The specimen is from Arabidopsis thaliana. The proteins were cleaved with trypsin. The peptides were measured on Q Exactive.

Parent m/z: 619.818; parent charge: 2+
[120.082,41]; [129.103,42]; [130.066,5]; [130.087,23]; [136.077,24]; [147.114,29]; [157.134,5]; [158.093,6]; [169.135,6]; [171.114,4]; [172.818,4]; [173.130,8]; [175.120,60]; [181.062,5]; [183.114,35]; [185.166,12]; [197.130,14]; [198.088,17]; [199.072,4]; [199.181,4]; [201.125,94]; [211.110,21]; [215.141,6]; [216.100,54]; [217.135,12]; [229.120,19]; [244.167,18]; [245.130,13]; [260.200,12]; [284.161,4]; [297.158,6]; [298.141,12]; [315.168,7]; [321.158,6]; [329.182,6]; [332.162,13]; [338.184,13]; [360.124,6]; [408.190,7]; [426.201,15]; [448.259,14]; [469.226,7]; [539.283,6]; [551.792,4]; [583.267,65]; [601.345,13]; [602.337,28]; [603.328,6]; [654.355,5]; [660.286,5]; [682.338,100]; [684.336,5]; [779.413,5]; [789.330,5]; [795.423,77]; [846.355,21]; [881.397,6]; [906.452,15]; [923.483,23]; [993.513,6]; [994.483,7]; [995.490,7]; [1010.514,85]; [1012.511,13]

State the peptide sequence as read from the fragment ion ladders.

The precursor has m/z 619.818 and charge 2+, which gives a neutral mass of 1237.621 Da.

y ions in order from the C-terminus, measured from water plus a proton (19.018):
y1 175.120: +156.102 = R
y2 338.184: +163.064 = Y
y3 469.226: +131.042 = M
y4 583.267: +114.041 = N
y5 682.338: +99.071 = V
y6 795.423: +113.085 = L/I
y7 923.483: +128.060 = Q
y8 1010.514: +87.031 = S
MH+ - last y ion: 228.11 = possibly D + L/I, or E + V

Partial sequence: [228.11 Da]SQLVNMYR. L stands for leucine or isoleucine, which have the same mass.

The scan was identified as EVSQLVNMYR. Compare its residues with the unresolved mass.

EV accounts for the 228.11 gap (calc. 228.111).
Its calculated mass is 1237.613 Da, and the precursor gives 1237.621.

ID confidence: confident
Fragment assignments: 136.08 = imm Y, 158.09 = y1-NH3, 175.12 = y1, 198.09 = int(SQ-H2O), 201.13 = a2, 211.11 = b2-H2O, 216.10 = int(SQ), 229.12 = b2, 297.16 = int(VSQ-H2O), 298.14 = b3-H2O, 315.17 = int(VSQ), 321.16 = y2-NH3, 329.18 = int(SQL), 338.18 = y2, 426.20 = b4-H2O, 469.23 = y3, 539.28 = b5-H2O, 583.27 = y4, 682.34 = y5, 795.42 = y6, 906.45 = y7-NH3, 923.48 = y7, 1010.51 = y8